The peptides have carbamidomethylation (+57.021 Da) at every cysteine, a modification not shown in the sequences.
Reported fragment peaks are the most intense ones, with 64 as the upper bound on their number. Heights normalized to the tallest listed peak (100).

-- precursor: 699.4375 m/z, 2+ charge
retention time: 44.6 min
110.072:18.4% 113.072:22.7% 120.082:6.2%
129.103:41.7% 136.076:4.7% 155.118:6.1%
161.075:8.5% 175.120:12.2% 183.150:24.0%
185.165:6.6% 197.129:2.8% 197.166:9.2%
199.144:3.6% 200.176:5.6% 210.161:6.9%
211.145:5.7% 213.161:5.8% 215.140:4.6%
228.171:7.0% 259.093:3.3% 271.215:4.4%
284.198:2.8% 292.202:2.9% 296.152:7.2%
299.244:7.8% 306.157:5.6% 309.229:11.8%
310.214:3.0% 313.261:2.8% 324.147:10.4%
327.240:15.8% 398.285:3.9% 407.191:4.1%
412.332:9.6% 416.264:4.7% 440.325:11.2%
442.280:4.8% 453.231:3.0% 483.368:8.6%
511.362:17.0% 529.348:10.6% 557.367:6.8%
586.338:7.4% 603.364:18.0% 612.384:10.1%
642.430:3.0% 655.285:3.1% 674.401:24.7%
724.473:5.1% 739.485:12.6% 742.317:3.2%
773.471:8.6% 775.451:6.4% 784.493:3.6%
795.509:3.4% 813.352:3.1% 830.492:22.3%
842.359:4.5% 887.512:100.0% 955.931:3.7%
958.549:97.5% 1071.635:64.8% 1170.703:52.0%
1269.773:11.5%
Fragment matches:
175.12  y1 +R
603.36  y5
674.40  y6 +A
773.47  y7 +V
830.49  y8 +G
887.51  y9 +G
958.55  y10 +A
1071.64  y11 +L
1170.70  y12 +V
1269.77  y13 +V
228.17  b2 +KV
327.24  b3 +V
440.33  b4 +L
511.36  b5 +A
724.47  b8 +GGV
795.51  b9 +A
612.38  b13++
586.34  y5-NH3
210.16  b2-H2O
211.15  b2-NH3
309.23  b3-H2O
310.21  b3-NH3
200.18  a2
299.24  a3
412.33  a4
483.37  a5
185.17  int. VL-CO
199.14  int. VV
213.16  int. VL
284.20  int. VLA
120.08  immonium F
Best hit: KVVLAGGVAPALFR, probability 0.99
Modified residues: none
Calculated monoisotopic mass: 1396.8555 Da
Bonds covered: 10 of 13
Protein: Fermitin family homolog 3 (FERMT3, Q86UX7)
Location: 166-179
Residues the ladder does not order: P10-F13

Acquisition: Derived from Homo sapiens. Which fragmentation method? HCD.